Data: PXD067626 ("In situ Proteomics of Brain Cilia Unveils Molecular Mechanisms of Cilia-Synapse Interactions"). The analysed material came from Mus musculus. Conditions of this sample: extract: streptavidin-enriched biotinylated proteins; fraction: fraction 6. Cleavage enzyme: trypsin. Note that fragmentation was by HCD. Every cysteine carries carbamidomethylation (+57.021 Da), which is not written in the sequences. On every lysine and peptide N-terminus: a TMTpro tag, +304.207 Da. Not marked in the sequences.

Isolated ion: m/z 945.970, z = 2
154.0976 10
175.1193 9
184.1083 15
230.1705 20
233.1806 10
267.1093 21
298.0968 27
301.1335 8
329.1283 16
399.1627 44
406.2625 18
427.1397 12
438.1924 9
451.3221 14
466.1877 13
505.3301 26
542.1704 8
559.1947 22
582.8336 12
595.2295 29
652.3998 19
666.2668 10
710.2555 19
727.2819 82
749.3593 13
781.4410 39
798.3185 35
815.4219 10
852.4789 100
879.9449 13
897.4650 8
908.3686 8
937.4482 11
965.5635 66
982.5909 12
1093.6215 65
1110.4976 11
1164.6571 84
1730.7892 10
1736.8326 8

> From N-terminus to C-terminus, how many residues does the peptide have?
Residues: 14.

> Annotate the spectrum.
[(399.1627, "y3"), (559.1947, "y4"), (727.2819, "y6"), (798.3185, "y7"), (1110.4976, "y10"), (406.2625, "b1"), (505.3301, "b2"), (652.3998, "b3"), (781.4410, "b4"), (852.4789, "b5"), (965.5635, "b6"), (1093.6215, "b7"), (1164.6571, "b8"), (815.4219, "b12²⁺"), (879.9449, "b13²⁺"), (542.1704, "y4-NH3"), (710.2555, "y6-NH3"), (908.3686, "y8-H2O"), (267.1093, "int HE"), (298.0968, "int CH"), (329.1283, "int PAC"), (427.1397, "int CHE"), (466.1877, "int PACH"), (595.2295, "int PACHE")]

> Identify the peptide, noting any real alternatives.
TVFEALQAPACHEN
Assignment confidence: very strong

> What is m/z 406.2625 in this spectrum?
The signal at m/z 406.2625 is annotated b1: the first residue (T), charge 1+.

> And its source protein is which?
AP-2 complex subunit alpha-1 (Ap2a1, P17426), residues 482 to 495 (shared; other genes: 1).

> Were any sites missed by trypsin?
Missed sites: 0.

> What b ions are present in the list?
b1, b2, b3, b4, b5, b6, b7, b8, b12 and b13.